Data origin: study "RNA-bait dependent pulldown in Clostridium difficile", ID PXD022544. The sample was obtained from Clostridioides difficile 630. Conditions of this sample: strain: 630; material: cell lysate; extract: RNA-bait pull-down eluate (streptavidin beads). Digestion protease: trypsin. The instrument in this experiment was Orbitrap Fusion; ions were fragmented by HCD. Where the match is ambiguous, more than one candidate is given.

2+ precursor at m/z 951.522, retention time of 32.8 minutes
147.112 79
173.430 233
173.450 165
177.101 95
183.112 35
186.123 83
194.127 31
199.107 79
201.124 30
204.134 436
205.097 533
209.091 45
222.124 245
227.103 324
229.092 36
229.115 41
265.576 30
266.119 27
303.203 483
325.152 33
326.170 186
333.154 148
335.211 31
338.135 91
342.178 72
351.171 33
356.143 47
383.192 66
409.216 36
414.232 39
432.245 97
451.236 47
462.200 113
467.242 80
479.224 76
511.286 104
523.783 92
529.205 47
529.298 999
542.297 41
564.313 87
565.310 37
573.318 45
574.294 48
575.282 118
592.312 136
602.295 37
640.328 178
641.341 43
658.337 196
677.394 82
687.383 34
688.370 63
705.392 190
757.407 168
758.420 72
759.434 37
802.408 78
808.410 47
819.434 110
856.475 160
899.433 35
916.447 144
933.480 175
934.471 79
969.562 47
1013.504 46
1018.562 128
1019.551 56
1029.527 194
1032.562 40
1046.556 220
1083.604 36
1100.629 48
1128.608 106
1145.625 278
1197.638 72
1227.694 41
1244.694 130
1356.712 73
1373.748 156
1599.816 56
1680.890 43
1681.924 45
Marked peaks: y1 (147.112); y2 (204.134); y3 (303.203); y4 (432.245); y5 (529.298); y6 (658.337); y7 (757.407); y8 (856.475); y9 (969.562); y10 (1083.604); y10^2+ (542.297); y11 (1197.638); b4 (479.224); b5 (592.312); b6 (705.392); b7 (819.434); b8 (933.480); b8^2+ (467.242); b9 (1046.556); b9^2+ (523.783); b10 (1145.625); b10^2+ (573.318); b11 (1244.694); b12 (1373.748); b12^2+ (687.383); b14 (1599.816); y2-H2O (186.123); y4-H2O (414.232); y5-H2O (511.286); y6-H2O (640.328); b2-NH3 (183.112); b4-NH3 (462.200); b5-H2O (574.294); b5-NH3 (575.282); b6-NH3 (688.370); b7-NH3 (802.408); b8-NH3 (916.447); b9-NH3 (1029.527); b10-NH3 (1128.608); b10-H2O^2+ (564.313); b12-NH3 (1356.712); b15-H2O (1680.890); a6 (677.394); a9 (1018.562); int. EP-CO (199.107); int. EP-H2O (209.091); int. EP (227.103); int. NN (229.092); int. VEP (326.170); int. EPE-H2O (338.135); int. INN (342.178); int. EPE (356.143); int. PEVG (383.192)
Interpretation: KAQELINNIVVEPEVGK plus a sodium ion in place of a proton (+21.982 Da), site not determined
P(correct): 90%
Organism: Clostridioides difficile